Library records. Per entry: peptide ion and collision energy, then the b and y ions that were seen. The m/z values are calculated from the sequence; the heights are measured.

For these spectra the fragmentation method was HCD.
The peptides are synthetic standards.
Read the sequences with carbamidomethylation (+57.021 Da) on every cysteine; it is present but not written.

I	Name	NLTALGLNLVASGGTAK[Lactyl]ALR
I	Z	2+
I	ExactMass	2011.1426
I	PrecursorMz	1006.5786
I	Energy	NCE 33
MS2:
- 175.119   124 [y(1)]
- 228.134   263 [b(2)]
- 288.203   43 [y(2)]
- 329.182   82 [b(3)]
- 359.240   87 [y(3)]
- 400.219   117 [b(4)]
- 513.303   73 [b(5)]
- 559.356   44 [y(4)]
- 570.325   91 [b(6)]
- 630.393   38 [y(5)]
- 683.409   84 [b(7)]
- 731.441   32 [y(6)]
- 788.462   87 [y(7)]
- 797.452   40 [b(8)]
- 845.484   283 [y(8)]
- 910.536   100 [b(9)]
- 932.516   468 [y(9)]
- 1003.553   999 [y(10)]
- 1009.604   11 [b(10)]
- 1102.621   718 [y(11)]
- 1215.706   320 [y(12)]
- 1329.749   630 [y(13)]
- 1442.833   195 [y(14)]
- 1499.854   708 [y(15)]
- 1612.938   208 [y(16)]
- 1683.975   98 [y(17)]
- 1785.023   38 [y(18)]
//

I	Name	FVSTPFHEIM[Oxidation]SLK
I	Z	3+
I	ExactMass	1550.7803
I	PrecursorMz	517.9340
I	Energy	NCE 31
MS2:
- 147.113   406 [y(1)]
- 247.144   752 [b(2)]
- 260.197   180 [y(2)]
- 304.178   101 [y(5)^2]
- 347.229   152 [y(3)]
- 437.229   423 [y(7)^2]
- 494.264   18 [y(4)]
- 510.763   52 [y(8)^2]
- 559.289   999 [y(9)^2]
- 607.348   135 [y(5)]
- 609.813   152 [y(10)^2]
- 653.329   262 [y(11)^2]
- 702.863   282 [y(12)^2]
- 736.391   79 [y(6)]
- 873.450   151 [y(7)]
- 1020.518   188 [y(8)]
- 1117.571   107 [y(9)]
//

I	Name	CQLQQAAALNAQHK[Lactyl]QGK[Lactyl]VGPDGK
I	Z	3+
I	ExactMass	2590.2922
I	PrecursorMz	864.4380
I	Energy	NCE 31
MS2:
- 147.113   535 [y(1)]
- 204.134   351 [y(2)]
- 237.121   25 [y(5)^2]
- 402.181   100 [b(3)]
- 416.214   176 [y(4)]
- 473.235   999 [y(5)]
- 479.254   19 [y(9)^2]
- 572.304   477 [y(6)]
- 647.841   92 [y(11)^2]
- 658.298   11 [b(5)]
- 717.849   166 [b(13)^2]
- 747.389   27 [y(13)^2]
- 804.410   405 [y(14)^2]
- 817.907   71 [b(14)^2]
- 829.441   240 [y(8)]
- 860.952   196 [y(15)^2]
- 871.409   403 [b(8)]
- 881.936   73 [b(15)^2]
- 896.471   357 [y(16)^2]
- 931.990   91 [y(17)^2]
- 957.500   248 [y(9)]
- 967.508   577 [y(18)^2]
- 1031.537   422 [y(19)^2]
- 1060.039   422 [b(18)^2]
- 1095.567   191 [y(20)^2]
- 1152.109   359 [y(21)^2]
- 1157.616   149 [y(10)]
- 1294.675   139 [y(11)]
- 1434.691   47 [b(13)]
- 1493.771   39 [y(13)]
- 1607.814   142 [y(14)]
- 1720.898   40 [y(15)]
- 1862.972   23 [y(17)]
//

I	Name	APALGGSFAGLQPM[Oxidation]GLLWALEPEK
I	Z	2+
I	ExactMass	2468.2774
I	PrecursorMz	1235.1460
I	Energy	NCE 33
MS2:
- 147.113   328 [y(1)]
- 169.097   480 [b(2)]
- 240.134   614 [b(3)]
- 353.218   299 [b(4)]
- 373.208   999 [y(3)]
- 410.240   145 [b(5)]
- 467.261   160 [b(6)]
- 502.251   120 [y(4)]
- 554.293   136 [b(7)]
- 615.335   209 [y(5)]
- 686.372   515 [y(6)]
- 772.399   219 [b(9)]
- 872.451   361 [y(7)]
- 942.504   222 [b(11)]
- 985.535   192 [y(8)]
- 1399.729   561 [y(12)]
//

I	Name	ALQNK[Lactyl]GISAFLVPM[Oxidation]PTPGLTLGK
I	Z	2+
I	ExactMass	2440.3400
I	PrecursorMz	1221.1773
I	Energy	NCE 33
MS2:
- 147.113   100 [y(1)]
- 204.134   81 [y(2)]
- 313.187   98 [b(3)]
- 317.218   84 [y(3)]
- 418.266   159 [y(4)]
- 627.346   193 [b(5)]
- 685.424   999 [y(7)]
- 797.452   91 [b(7)]
- 883.525   568 [y(9)]
- 1127.613   803 [y(11)]
- 1226.681   131 [y(12)]
- 1486.834   106 [y(14)]
//

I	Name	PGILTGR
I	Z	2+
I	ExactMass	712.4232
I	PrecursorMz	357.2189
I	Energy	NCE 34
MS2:
- 155.081   584 [b(2)]
- 175.119   350 [y(1)]
- 232.140   77 [y(2)]
- 268.166   91 [b(3)]
- 333.188   238 [y(3)]
- 446.272   457 [y(4)]
- 559.356   215 [y(5)]
- 616.378   999 [y(6)]
//

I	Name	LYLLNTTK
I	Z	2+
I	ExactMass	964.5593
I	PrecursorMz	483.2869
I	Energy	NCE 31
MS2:
- 147.113   160 [y(1)]
- 248.160   86 [y(2)]
- 277.155   456 [b(2)]
- 345.213   38 [y(6)^2]
- 349.208   135 [y(3)]
- 390.239   37 [b(3)]
- 426.745   22 [y(7)^2]
- 463.251   198 [y(4)]
- 503.323   1 [b(4)]
- 576.335   317 [y(5)]
- 617.366   7 [b(5)]
- 689.419   999 [y(6)]
- 852.483   273 [y(7)]
//

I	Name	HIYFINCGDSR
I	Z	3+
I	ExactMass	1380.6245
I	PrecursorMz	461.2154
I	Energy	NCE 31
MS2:
- 175.119   294 [y(1)]
- 251.150   479 [b(2)]
- 262.151   999 [y(2)]
- 281.145   9 [b(4)^2]
- 297.619   65 [y(5)^2]
- 354.640   21 [y(6)^2]
- 377.178   200 [y(3)]
- 394.708   11 [b(6)^2]
- 414.214   387 [b(3)]
- 434.199   367 [y(4)]
- 474.723   5 [b(7)^2]
- 560.748   2 [b(9)^2]
- 561.282   763 [b(4)]
- 566.248   4 [y(9)^2]
- 594.230   421 [y(5)]
- 604.264   39 [b(10)^2]
- 674.366   185 [b(5)]
- 708.273   352 [y(6)]
- 788.409   70 [b(6)]
- 821.357   7 [y(7)]
- 1005.461   3 [b(8)]
//

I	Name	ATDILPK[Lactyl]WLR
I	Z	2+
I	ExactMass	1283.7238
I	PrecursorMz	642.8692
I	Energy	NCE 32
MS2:
- 173.092   165 [b(2)]
- 175.119   134 [y(1)]
- 288.119   585 [b(3)]
- 288.203   30 [y(2)]
- 386.229   183 [y(5)^2]
- 401.203   208 [b(4)]
- 442.771   67 [y(6)^2]
- 474.282   7 [y(3)]
- 499.271   22 [b(8)^2]
- 674.398   119 [y(4)]
- 771.451   999 [y(5)]
- 884.535   310 [y(6)]
- 997.619   25 [y(7)]
- 1112.646   101 [y(8)]
//

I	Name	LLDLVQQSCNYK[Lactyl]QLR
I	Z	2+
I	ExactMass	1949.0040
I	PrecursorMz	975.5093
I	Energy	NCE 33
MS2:
- 175.119   205 [y(1)]
- 227.175   161 [b(2)]
- 288.203   96 [y(2)]
- 342.202   999 [b(3)]
- 416.262   134 [y(3)]
- 455.286   199 [b(4)]
- 554.355   62 [b(5)]
- 616.378   160 [y(4)]
- 779.441   94 [y(5)]
- 893.484   152 [y(6)]
//

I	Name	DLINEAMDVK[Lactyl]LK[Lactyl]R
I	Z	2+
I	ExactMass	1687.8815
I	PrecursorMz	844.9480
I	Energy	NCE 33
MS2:
- 175.119   316 [y(1)]
- 229.118   600 [b(2)]
- 342.202   150 [b(3)]
- 375.235   197 [y(2)]
- 456.245   49 [b(4)]
- 488.319   254 [y(3)]
- 585.288   132 [b(5)]
- 656.325   54 [b(6)]
- 688.435   390 [y(4)]
- 787.504   450 [y(5)]
- 902.531   660 [y(6)]
- 1033.571   819 [y(7)]
- 1104.608   999 [y(8)]
- 1233.651   402 [y(9)]
- 1347.694   822 [y(10)]
- 1460.778   77 [y(11)]
//

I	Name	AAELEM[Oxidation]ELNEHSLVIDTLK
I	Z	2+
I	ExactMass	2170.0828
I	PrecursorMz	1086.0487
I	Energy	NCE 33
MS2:
- 143.081   607 [b(2)]
- 147.113   420 [y(1)]
- 260.197   277 [y(2)]
- 272.124   999 [b(3)]
- 361.245   605 [y(3)]
- 385.208   261 [b(4)]
- 476.271   474 [y(4)]
- 514.251   169 [b(5)]
- 589.356   516 [y(5)]
- 688.424   196 [y(6)]
- 790.329   98 [b(7)]
- 801.508   159 [y(7)]
- 888.540   355 [y(8)]
- 1025.599   252 [y(9)]
- 1154.642   130 [y(10)]
- 1268.684   313 [y(11)]
- 1381.769   187 [y(12)]
- 1582.742   87 [b(14)]
//